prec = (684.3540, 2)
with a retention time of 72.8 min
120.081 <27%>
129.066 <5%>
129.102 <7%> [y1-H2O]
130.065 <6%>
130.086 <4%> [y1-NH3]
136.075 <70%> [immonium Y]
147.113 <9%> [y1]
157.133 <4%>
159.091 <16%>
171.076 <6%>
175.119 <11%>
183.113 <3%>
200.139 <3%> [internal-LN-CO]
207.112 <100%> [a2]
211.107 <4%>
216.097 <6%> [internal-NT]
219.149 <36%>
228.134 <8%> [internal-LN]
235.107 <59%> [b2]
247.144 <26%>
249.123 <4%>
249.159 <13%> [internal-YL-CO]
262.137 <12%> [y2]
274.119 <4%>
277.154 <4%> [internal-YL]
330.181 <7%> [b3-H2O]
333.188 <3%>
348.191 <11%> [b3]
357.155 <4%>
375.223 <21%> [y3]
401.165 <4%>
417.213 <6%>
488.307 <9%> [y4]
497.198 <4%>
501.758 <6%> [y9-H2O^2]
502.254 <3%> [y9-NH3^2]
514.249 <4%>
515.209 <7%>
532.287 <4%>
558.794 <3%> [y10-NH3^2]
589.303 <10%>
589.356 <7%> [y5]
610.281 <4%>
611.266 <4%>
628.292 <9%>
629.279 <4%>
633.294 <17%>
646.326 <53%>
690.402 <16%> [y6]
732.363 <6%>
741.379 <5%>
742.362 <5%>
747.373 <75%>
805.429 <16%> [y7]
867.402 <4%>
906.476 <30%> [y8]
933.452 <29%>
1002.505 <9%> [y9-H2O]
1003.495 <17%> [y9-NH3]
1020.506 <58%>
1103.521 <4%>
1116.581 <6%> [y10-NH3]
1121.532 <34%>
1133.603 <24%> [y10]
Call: AYLNTDTTILDK
Conf.: confident
Alternatives: none found
Modified residues: none
Share of listed intensity explained: 48%
Measured neutral mass: 1366.693 Da
Likely also present: VFTSWTGGGAAASR (2+), giving y1 175.119, b2 247.144, y3 333.188, y7 589.303, y8 646.326, y9 747.373, y10 933.452, y12 1121.532

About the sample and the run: Derived from Marchantia polymorpha. The proteins had been digested by trypsin. Instrument = Orbitrap Exploris 480; fragmentation = HCD.